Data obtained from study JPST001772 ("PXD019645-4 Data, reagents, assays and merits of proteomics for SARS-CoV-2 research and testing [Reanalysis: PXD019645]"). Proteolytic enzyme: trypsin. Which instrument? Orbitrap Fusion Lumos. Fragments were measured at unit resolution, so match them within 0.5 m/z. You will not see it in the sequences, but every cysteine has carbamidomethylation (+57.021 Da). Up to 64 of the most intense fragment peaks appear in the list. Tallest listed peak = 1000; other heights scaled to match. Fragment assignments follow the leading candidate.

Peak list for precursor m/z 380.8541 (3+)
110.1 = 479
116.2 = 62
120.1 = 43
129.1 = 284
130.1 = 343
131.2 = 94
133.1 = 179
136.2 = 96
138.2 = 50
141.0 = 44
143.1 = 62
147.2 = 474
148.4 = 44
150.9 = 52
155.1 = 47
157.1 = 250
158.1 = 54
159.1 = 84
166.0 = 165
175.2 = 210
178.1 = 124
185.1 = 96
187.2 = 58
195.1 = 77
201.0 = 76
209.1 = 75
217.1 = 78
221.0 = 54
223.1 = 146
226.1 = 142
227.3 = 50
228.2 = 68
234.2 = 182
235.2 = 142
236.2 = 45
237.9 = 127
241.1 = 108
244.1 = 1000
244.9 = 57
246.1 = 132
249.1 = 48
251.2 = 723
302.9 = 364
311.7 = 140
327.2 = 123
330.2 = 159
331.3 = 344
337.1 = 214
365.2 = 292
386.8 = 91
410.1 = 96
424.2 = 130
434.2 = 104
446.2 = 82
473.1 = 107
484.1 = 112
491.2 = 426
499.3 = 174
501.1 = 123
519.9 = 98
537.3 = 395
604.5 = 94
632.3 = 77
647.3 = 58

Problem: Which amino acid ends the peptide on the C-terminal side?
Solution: The residue is lysine (K).

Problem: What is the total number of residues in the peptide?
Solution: Number of residues: 10.

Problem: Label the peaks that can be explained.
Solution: {"imm(H)": 110.1, "y1-NH3": 130.1, "y1": 147.2, "a2": 223.1, "y2": 244.1, "y4²⁺": 246.1, "b2": 251.2, "y5²⁺": 302.9, "y3": 331.3, "b3": 365.2, "y4": 491.2, "b5": 537.3, "y5": 604.5, "b6-H2O": 632.3}

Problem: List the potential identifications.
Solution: LHNGDLCSPK, probability 99%